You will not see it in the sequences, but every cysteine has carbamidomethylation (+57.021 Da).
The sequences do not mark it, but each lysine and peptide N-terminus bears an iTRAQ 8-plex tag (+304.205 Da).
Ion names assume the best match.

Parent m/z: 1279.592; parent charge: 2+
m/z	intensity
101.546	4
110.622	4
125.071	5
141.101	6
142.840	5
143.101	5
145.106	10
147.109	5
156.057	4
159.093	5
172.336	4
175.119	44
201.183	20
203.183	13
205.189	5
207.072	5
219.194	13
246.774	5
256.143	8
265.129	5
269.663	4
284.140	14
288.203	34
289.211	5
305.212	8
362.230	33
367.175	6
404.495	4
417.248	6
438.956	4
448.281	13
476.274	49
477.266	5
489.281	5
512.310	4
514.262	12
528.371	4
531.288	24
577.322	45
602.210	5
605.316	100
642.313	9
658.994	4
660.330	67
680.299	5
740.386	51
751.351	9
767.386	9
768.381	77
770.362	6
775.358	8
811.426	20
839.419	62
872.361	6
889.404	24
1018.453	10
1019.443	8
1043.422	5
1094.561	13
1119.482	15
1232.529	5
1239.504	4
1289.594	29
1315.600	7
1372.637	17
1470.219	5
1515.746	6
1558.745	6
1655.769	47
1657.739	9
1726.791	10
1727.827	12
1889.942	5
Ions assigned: y1+ = 175.119 | y2+ = 288.203 | y3+ = 417.248 | y4+ = 531.288 | y5+ = 660.330 | y6+ = 775.358 | y7+ = 889.404 | y8+ = 1018.453 | y9+ = 1119.482 | y11+ = 1289.594 | b1+ = 362.230 | b2+ = 476.274 | b3+ = 605.316 | b4+ = 768.381 | b5+ = 839.419 | y4-NH3+ = 514.262 | y5-H2O+ = 642.313 | y12-CH4SO+ = 1372.637 | y14-CH4SO+ = 1655.769 | y15-CH4SO+ = 1726.791 | b4-NH3+ = 751.351 | a2+ = 448.281 | a3+ = 577.322 | a4+ = 740.386 | a5+ = 811.426 | internal-PW-CO = 256.143 | internal-PW = 284.140 | imm W = 159.093 | intact tag = 305.212
Best match: GNEYAPWM[Oxidation]GITENDENEIR
Match probability: 99%
PTMs: oxidation on M8; Calculated monoisotopic mass: 2557.1698 Da; Matched intensity: 75%; Source protein: Uncharacterized protein (PTTT1_LOCUS19524, A0A8J9TKH5); Taxon: Phaeodactylum tricornutum; Residues whose order the peaks leave open: P6-M8, G9-I10

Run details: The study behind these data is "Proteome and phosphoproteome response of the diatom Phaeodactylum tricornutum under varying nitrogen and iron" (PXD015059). Sampled organism(s): Phaeodactylum tricornutum. Recorded for this sample: material: cells. The proteins underwent trypsin digestion. What were the spectra measured on? LTQ Orbitrap Velos.